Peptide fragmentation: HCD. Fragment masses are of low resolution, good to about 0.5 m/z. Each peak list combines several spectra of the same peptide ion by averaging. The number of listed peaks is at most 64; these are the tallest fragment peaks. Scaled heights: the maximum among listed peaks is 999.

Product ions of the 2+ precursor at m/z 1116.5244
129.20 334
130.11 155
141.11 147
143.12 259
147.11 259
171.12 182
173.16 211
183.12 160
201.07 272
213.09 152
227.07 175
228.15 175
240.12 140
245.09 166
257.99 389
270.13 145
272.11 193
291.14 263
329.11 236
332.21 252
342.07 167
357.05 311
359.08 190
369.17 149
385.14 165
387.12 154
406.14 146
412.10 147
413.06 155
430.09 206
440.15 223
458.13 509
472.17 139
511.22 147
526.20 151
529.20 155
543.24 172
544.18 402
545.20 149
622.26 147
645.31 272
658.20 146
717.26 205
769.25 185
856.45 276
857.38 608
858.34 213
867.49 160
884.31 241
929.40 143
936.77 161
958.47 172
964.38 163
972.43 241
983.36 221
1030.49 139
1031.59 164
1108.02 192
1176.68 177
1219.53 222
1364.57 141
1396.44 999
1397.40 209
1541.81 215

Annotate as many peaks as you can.
m/z 129.20: y1-H2O
m/z 143.12: a2
m/z 147.11: y1
m/z 171.12: b2
m/z 228.15: b3
m/z 291.14: y3
m/z 406.14: y4
m/z 430.09: a5
m/z 440.15: b5-H2O
m/z 458.13: b5
m/z 511.22: b6-H2O
m/z 529.20: b6
m/z 622.26: y6
m/z 769.25: y7
m/z 856.45: b17 2+
m/z 884.31: y8
m/z 983.36: y9
m/z 1031.59: y20 2+
m/z 1219.53: y11

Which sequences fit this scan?
1. AVGDDAILNGSHVVDFTDDGSK | confident

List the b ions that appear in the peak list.
b2, b3, b5, b6 and b17.

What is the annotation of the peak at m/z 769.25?
m/z 769.25 is assigned as y7, that is, the last 7 residues (FTDDGSK), charge 1+.

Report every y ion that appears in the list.
y1, y3, y4, y6, y7, y8, y9, y11 and y20.